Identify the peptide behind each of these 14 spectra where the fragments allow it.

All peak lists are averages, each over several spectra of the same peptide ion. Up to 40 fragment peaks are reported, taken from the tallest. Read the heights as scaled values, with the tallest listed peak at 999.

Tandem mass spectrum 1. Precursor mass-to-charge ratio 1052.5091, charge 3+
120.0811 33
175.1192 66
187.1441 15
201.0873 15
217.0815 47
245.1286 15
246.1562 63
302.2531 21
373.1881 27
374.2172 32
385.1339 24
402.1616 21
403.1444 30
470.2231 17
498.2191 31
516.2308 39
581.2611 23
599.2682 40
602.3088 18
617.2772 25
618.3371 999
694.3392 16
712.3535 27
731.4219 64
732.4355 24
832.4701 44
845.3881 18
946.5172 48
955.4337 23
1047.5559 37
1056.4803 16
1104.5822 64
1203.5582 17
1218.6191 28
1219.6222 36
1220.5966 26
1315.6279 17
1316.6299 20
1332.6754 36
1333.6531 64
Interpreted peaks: 175.1192 y1, 246.1562 y2, 374.2172 y3, 618.3371 y5, 731.4219 y6, 832.4701 y7, 946.5172 y8, 1047.5559 y9, 1104.5822 y10, 1218.6191 y11, 1332.6754 y12, 403.1444 b4, 516.2308 b5, 617.2772 b6, 845.3881 b8, 1315.6279 y12-NH3, 385.1339 b4-H2O, 498.2191 b5-H2O, 599.2682 b6-H2O, 712.3535 b7-H2O, 955.4337 b10-H2O, 1056.4803 b11-H2O, 1203.5582 b12-H2O, 201.0873 AE internal, 245.1286 PF internal, 373.1881 PFQ internal, 120.0811 immonium F, 732.4355 y6 isotope, 1219.6222 y11 isotope, 1316.6299 y12-NH3 isotope
Proposed sequence: TGN[Deamidated]ELTLDGATFSAETTLNNGTNTIPFQAR
Match probability: 0.99
Also possible: none
Modified residues: deamidation on N3
Residues the ladder does not order: T1-E4, L7-D8, G9-L18, P26-F27

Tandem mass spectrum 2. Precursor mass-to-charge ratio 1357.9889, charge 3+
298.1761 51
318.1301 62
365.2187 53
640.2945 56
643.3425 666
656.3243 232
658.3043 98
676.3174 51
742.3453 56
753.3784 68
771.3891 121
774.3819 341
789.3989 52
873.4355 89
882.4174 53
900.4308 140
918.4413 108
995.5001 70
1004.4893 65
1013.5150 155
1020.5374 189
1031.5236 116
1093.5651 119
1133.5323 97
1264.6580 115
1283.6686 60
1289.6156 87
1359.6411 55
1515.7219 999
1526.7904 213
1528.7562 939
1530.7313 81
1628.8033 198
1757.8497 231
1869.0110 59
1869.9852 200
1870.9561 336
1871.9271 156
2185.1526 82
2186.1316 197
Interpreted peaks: 318.1301 b3, 676.3174 b7, 789.3989 b8, 918.4413 b9, 1031.5236 b10, 658.3043 b7-H2O, 771.3891 b8-H2O, 900.4308 b9-H2O, 1013.5150 b10-H2O
Proposed sequence: TTDVTGTIELPEGVEMVM[Oxidation]PGDN[Deamidated]IKM[Oxidation]VVTLIHPIAMDDG
Match probability: 0.10
Also possible: TTDVTGTIELPEGVEM[Oxidation]VM[Oxidation]PGDN[Deamidated]IKMVVTLIHPIAMDDG (0.10); TTDVTGTIELPEGVEMVM[Oxidation]PGDN[Deamidated]IKMVVTLIHPIAM[Oxidation]DDG (0.10); TTDVTGTIELPEGVEMVMPGDN[Deamidated]IKM[Oxidation]VVTLIHPIAM[Oxidation]DDG (0.10); another sequence or form (0.60)

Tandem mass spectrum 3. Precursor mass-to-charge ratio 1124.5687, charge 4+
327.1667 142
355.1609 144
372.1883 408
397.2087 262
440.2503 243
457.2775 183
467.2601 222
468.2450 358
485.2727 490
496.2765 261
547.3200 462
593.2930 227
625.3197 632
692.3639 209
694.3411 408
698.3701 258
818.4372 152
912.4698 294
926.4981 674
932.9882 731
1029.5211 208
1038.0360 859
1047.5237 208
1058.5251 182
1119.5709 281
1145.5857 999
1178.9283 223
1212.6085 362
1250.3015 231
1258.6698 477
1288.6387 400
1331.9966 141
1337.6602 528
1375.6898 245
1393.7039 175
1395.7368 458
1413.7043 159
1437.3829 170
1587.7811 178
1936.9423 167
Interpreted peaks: 547.3200 y5, 818.4372 y8, 1145.5857 y11, 1258.6698 y12, 1395.7368 y13, 698.3701 y13 2+, 1038.0360 y20 2+, 692.3639 y20 3+, 1119.5709 y21 2+, 1029.5211 y28 3+, 1058.5251 y29 3+, 1178.9283 y32 3+, 1212.6085 y33 3+, 1250.3015 y34 3+, 1288.6387 y35 3+, 1337.6602 y36 3+, 372.1883 b4, 485.2727 b5, 355.1609 b4-NH3, 467.2601 b5-H2O, 468.2450 b5-NH3, 457.2775 a5
Proposed sequence: SVANLFDLTTFISSVDRDYLYPNPGSNIHIVNNGVDTSALR
Match probability: 0.90
Also possible: none
Modified residues: none
Residues the ladder does not order: S1-N4, T10-I12, S14-L20, P22-I28, V31-N33, G34-D36, T37-R41

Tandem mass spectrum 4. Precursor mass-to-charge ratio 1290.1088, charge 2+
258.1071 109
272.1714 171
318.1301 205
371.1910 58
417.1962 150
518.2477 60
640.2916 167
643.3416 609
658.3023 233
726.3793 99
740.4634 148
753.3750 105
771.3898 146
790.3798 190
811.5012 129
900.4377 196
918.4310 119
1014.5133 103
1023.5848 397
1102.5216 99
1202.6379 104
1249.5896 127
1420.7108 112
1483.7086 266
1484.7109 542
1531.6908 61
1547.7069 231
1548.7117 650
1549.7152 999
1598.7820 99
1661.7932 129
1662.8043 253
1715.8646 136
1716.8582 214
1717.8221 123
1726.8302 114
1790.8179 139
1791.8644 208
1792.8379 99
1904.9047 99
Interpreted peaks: 1548.7117 y14, 1661.7932 y15, 1790.8179 y16, 318.1301 b3, 417.1962 b4, 518.2477 b5, 918.4310 b9, 1102.5216 y10-CH4SO, 1484.7109 y14-CH4SO, 1531.6908 y14-NH3, 1726.8302 y16-CH4SO, 658.3023 b7-H2O, 771.3898 b8-H2O, 900.4377 b9-H2O, 1549.7152 y14 isotope, 1662.8043 y15 isotope
Proposed sequence: TTDVTGTIELPEGVEM[Oxidation]VM[Oxidation]PGDN[Deamidated]IK
Match probability: 0.90
Also possible: none
Modified residues: oxidation on M16, oxidation on M18 and deamidation on N22
Residues the ladder does not order: T1-D3, G6-I8, P11-K24

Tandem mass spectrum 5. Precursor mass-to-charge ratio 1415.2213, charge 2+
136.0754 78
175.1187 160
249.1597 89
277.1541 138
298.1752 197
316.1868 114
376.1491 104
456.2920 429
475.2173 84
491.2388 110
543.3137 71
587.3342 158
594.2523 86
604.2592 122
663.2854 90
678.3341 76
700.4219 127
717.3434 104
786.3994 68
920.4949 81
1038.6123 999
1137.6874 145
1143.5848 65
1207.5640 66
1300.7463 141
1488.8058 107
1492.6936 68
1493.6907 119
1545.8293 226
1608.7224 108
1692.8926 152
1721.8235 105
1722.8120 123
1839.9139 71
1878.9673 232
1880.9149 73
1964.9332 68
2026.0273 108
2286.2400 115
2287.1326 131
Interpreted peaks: 175.1187 y1, 456.2920 y4, 587.3342 y5, 700.4219 y6, 1038.6123 y9, 1137.6874 y10, 1300.7463 y11, 1488.8058 y13, 1545.8293 y14, 1692.8926 y15, 1878.9673 y17, 2026.0273 y18, 1143.5848 y20 2+, 316.1868 b3, 298.1752 b3-H2O, 786.3994 b7-H2O, 376.1491 N[Deamidated]PY internal, 491.2388 MYVP internal, 594.2523 PYFGE internal, 136.0754 immonium Y
Proposed sequence: TTLLN[Deamidated]PYFGEFGGMYVPQILMPALR
Match probability: 0.99
Also possible: none
Modified residues: deamidation on N5
Residues the ladder does not order: T1-L3, L4-N5, P6-Y7, G9-E10, G13-M14, P17-I19, P22-L24

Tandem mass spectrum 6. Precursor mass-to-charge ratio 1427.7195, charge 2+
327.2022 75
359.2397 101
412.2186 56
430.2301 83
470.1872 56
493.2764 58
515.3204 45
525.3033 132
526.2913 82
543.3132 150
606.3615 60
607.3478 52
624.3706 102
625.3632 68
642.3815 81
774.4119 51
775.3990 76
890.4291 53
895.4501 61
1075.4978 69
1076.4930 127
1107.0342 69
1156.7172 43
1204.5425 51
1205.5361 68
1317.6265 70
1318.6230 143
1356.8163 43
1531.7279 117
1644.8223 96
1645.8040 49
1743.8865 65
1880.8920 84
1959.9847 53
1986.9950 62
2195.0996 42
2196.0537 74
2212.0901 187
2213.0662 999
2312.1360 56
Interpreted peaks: 359.2397 y3, 775.3990 y7, 890.4291 y8, 1076.4930 y10, 1205.5361 y11, 1318.6230 y12, 1531.7279 y14, 1644.8223 y15, 1743.8865 y16, 1986.9950 y18, 2213.0662 y20, 1107.0342 y20 2+, 2312.1360 y21, 430.2301 b4, 543.3132 b5, 642.3815 b6, 2195.0996 y20-H2O, 2196.0537 y20-NH3, 412.2186 b4-H2O, 525.3033 b5-H2O, 526.2913 b5-NH3, 624.3706 b6-H2O, 625.3632 b6-NH3, 515.3204 a5, 327.2022 NLV internal, 470.1872 PENE internal, 1645.8040 y15 isotope
Proposed sequence: TTINLVPENEVLNVLEGEDAETN[Deamidated]ALR
Match probability: 0.99
Also possible: none
Modified residues: deamidation on N23
Residues the ladder does not order: T1-N4, P7-E8, N9-E10, N13-V14, G17-E18, A20-N23, A24-R26

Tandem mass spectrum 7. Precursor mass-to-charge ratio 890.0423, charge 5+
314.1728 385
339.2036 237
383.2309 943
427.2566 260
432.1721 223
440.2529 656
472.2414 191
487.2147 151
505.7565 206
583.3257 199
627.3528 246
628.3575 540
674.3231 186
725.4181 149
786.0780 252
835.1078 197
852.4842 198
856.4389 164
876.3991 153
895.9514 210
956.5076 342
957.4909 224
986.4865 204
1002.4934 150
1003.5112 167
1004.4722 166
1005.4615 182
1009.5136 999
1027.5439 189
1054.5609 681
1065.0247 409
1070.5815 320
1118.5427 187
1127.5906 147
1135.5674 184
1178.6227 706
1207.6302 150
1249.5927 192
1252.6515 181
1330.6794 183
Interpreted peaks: 505.7565 y9 2+, 895.9514 y16 2+, 1009.5136 y18 2+, 1178.6227 y21 2+, 786.0780 y21 3+, 835.1078 y22 3+, 432.1721 b4, 1065.0247 y19-NH3 2+, 339.2036 PLQ internal
Proposed sequence: TTNDMPIVDPQGFDALN[Deamidated]LFPLQINPHFTNALPEGHKGETR
Match probability: 0.55
Also possible: another sequence or form (0.45)

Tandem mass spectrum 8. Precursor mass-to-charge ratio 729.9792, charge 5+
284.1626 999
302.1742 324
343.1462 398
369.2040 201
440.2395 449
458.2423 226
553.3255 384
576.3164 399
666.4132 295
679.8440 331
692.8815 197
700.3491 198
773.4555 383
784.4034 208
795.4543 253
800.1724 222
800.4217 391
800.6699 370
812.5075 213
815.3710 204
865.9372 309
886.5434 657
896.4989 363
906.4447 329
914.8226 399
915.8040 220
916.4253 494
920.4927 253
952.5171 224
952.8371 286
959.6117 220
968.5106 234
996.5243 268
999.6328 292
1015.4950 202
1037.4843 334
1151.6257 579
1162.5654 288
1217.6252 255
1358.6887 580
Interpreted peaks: 700.3491 y6, 815.3710 y7, 916.4253 y8, 1015.4950 y9, 1162.5654 y10, 1358.6887 y12, 679.8440 y12 2+, 968.5106 y17 2+, 914.8226 y25 3+, 952.5171 y26 3+, 302.1742 b3, 343.1462 PNM internal, 952.8371 y26 3+ isotope
Proposed sequence: STIFPNMIGLTIAVHN[Deamidated]GRQHVPVFVTDEMVGHK
Match probability: 0.75
Also possible: STIFPN[Deamidated]MIGLTIAVHNGRQHVPVFVTDEMVGHK (0.15)

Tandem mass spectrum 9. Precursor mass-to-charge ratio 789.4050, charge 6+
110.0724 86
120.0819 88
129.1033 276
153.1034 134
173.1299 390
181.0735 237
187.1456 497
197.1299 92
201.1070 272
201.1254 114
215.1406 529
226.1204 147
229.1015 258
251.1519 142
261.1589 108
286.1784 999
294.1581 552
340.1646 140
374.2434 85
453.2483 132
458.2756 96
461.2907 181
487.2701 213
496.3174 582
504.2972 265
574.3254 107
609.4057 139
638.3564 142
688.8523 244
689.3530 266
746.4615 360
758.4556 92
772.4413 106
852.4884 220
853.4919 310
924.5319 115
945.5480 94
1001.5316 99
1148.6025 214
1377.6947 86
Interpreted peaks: 458.2756 y4, 945.5480 y18 2+, 215.1406 b2, 286.1784 b3, 197.1299 b2-H2O, 187.1456 a2, 110.0724 immonium H, 120.0819 immonium F
Proposed sequence: TIAGEIGSSTMPHKVN[Deamidated]PIDFEN[Deamidated]SEGN[Deamidated]LGLSNAVLQHLASKLPVSR
Match probability: 0.35
Also possible: TIAGEIGSSTMPHKVN[Deamidated]PIDFENSEGN[Deamidated]LGLSN[Deamidated]AVLQHLASKLPVSR (0.10); TIAGEIGSSTMPHKVN[Deamidated]PIDFEN[Deamidated]SEGNLGLSN[Deamidated]AVLQHLASKLPVSR (0.05); TIAGEIGSSTMPHKVNPIDFEN[Deamidated]SEGN[Deamidated]LGLSN[Deamidated]AVLQHLASKLPVSR (0.05); another sequence or form (0.45)

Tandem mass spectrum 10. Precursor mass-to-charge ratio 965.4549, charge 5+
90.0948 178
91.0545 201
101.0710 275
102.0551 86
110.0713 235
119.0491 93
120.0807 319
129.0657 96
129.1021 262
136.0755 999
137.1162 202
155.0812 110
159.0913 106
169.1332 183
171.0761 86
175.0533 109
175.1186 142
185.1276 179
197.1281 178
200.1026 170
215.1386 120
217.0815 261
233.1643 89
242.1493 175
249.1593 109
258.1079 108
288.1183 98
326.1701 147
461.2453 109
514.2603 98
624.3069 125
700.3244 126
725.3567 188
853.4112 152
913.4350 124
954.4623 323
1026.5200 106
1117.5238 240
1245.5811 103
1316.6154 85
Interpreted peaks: 175.1186 y1, 461.2453 y4, 624.3069 y5, 725.3567 y6, 853.4112 y7, 954.4623 y8, 1117.5238 y9, 1245.5811 y10, 1316.6154 y11, 217.0815 b2, 288.1183 b3, 101.0710 immonium Q, 102.0551 immonium E, 136.0755 immonium Y
Proposed sequence: TDAQNTAAYIGN[Deamidated]GDRAETYTGGLKYDANNIYLAAQYTQTYNATR
Match probability: 0.55
Also possible: TDAQN[Deamidated]TAAYIGNGDRAETYTGGLKYDANNIYLAAQYTQTYNATR (0.10); TDAQNTAAYIGNGDRAETYTGGLKYDANN[Deamidated]IYLAAQYTQTYNATR (0.10); TDAQNTAAYIGNGDRAETYTGGLKYDAN[Deamidated]NIYLAAQYTQTYNATR (0.10)

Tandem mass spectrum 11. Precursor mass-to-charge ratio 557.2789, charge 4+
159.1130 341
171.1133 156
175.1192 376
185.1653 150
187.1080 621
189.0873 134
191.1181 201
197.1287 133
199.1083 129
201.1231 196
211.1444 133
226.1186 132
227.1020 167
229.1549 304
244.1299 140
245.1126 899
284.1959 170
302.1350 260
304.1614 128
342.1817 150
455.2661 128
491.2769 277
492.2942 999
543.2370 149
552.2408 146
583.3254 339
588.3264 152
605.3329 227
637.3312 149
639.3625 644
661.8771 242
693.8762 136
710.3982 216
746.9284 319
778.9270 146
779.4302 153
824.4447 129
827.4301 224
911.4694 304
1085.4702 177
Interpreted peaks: 175.1192 y1, 492.2942 y4, 639.3625 y5, 710.3982 y6, 824.4447 y7, 911.4694 y8, 189.0873 b2, 552.2408 b10 2+, 1085.4702 b10-H2O, 543.2370 b10-H2O 2+
Proposed sequence: STLGHQYDNSLVSNAFGFLR
Match probability: 0.90
Also possible: none
Modified residues: none
Residues the ladder does not order: S1-T2, L3-S10, L11-V12, G17-L19

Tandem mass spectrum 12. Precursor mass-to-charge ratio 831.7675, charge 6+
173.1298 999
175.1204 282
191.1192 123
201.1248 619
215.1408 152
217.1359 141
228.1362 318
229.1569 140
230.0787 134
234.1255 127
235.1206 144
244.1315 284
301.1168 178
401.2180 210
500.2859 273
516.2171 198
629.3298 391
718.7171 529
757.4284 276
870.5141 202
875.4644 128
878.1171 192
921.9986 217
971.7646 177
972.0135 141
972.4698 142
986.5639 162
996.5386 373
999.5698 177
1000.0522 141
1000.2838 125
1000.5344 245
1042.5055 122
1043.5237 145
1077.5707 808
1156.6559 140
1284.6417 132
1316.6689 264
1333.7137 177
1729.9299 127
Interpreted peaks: 175.1204 y1, 401.2180 y3, 500.2859 y4, 629.3298 y5, 757.4284 y6, 870.5141 y7, 1077.5707 y18 2+, 718.7171 y18 3+, 1316.6689 y22 2+, 878.1171 y22 3+, 201.1248 b2, 972.4698 b9-H2O, 173.1298 a2, 235.1206 PH internal
Proposed sequence: TVIN[Deamidated]FDN[Deamidated]AIIAAGSRPIQLPFIPHEDPRIWDSTDALELKEVPER
Match probability: 0.60
Also possible: another sequence or form (0.40)

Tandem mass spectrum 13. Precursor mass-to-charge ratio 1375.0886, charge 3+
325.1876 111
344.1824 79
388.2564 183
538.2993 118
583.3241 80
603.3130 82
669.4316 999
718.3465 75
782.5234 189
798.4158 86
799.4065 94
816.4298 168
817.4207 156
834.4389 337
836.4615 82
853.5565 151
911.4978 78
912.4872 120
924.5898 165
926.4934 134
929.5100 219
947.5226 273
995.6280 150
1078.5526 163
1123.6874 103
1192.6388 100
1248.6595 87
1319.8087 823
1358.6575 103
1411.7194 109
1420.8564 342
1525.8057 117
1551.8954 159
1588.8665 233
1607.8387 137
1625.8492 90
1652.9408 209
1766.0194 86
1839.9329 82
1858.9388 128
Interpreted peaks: 388.2564 y4, 669.4316 y7, 782.5234 y8, 853.5565 y9, 924.5898 y10, 995.6280 y11, 1123.6874 y12, 1319.8087 y14, 1420.8564 y15, 1551.8954 y16, 1652.9408 y17, 1766.0194 y18, 1588.8665 y31 2+, 834.4389 b8, 947.5226 b9, 603.3130 b6-H2O, 718.3465 b7-NH3, 816.4298 b8-H2O, 929.5100 b9-H2O, 325.1876 PVQ internal, 538.2993 PVQAAA internal, 817.4207 b8-H2O isotope
Proposed sequence: TAFSTLNVLPPAQLTNLNELGYLTMTPVQAAALPAILAGK
Match probability: 0.90
Also possible: none
Modified residues: none
Residues the ladder does not order: T1-V8, P10-Y22, P27-V28, P34-I36, L37-K40

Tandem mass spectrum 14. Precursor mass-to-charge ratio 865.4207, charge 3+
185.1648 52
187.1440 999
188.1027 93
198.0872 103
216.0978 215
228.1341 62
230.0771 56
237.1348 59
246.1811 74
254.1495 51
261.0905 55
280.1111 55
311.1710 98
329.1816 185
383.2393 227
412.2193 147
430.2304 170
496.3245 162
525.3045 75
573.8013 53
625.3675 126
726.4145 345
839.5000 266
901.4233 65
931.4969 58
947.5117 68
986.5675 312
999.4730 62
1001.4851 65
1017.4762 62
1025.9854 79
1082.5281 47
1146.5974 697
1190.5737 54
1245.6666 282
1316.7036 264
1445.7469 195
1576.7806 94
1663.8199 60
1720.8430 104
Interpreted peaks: 246.1811 y2, 383.2393 y3, 496.3245 y4, 625.3675 y5, 726.4145 y6, 839.5000 y7, 986.5675 y8, 1146.5974 y9, 573.8013 y9 2+, 1245.6666 y10, 1316.7036 y11, 1445.7469 y12, 1576.7806 y13, 1663.8199 y14, 1720.8430 y15, 329.1816 b3, 430.2304 b4, 1017.4762 y18-H2O 2+, 311.1710 b3-H2O, 412.2193 b4-H2O, 525.3045 b5-H2O, 187.1440 a2, 188.1027 NT-CO internal, 198.0872 NT-H2O internal, 216.0978 NT internal, 228.1341 IN internal, 237.1348 HV internal, 261.0905 ME internal
Proposed sequence: TINTLN[Deamidated]DTGSMEAVC[Carbamidomethyl]FLTELHVK
Match probability: 0.99
Also possible: none
Modified residues: deamidation on N6 and carbamidomethylation on C15
Residues the ladder does not order: T1-N3, L5-T8, V22-K23

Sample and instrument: The sample under study is from Escherichia coli. Spectra were acquired by HCD fragmentation.